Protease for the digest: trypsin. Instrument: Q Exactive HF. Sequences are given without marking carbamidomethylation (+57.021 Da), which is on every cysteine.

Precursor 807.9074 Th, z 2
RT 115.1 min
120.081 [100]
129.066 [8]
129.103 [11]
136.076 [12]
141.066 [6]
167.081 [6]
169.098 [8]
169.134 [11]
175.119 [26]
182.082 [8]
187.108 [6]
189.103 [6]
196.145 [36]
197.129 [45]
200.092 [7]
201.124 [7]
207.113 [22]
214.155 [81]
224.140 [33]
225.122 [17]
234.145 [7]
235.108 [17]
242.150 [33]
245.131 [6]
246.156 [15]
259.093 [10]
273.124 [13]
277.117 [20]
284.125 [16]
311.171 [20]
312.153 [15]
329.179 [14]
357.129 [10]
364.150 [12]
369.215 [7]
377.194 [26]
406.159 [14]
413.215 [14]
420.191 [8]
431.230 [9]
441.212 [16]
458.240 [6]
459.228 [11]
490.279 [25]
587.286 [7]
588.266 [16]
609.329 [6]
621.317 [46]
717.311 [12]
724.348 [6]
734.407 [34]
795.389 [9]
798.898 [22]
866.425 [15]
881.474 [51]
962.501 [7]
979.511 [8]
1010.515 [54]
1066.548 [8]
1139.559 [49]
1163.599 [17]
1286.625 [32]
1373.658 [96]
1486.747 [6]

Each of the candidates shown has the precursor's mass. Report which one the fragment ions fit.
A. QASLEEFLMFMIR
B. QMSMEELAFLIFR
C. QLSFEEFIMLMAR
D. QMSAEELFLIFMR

Selected: C, QLSFEEFIMLMAR.

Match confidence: 99%
Interpreted peaks: imm(F) = 120.081, y1 = 175.119, LS internal = 201.124, SF-CO internal = 207.113, a2 = 214.155, b2-H2O = 224.140, b2-NH3 = 225.122, SF internal = 235.108, b2 = 242.150, IM internal = 245.131, y2 = 246.156, EE internal = 259.093, FE internal = 277.117, b3-H2O = 311.171, b3-NH3 = 312.153, b3 = 329.179, SFE internal = 364.150, y3 = 377.194, FEE internal = 406.159, b4-H2O = 458.240, b4-NH3 = 459.228, y4 = 490.279, b5-H2O = 587.286, b5-NH3 = 588.266, y5 = 621.317, b6-NH3 = 717.311, y6 = 734.407, prec-H2O 2+ = 798.898, y7 = 881.474, y8 = 1010.515, y9 = 1139.559, y10 = 1286.625, y11 = 1373.658, y12 = 1486.747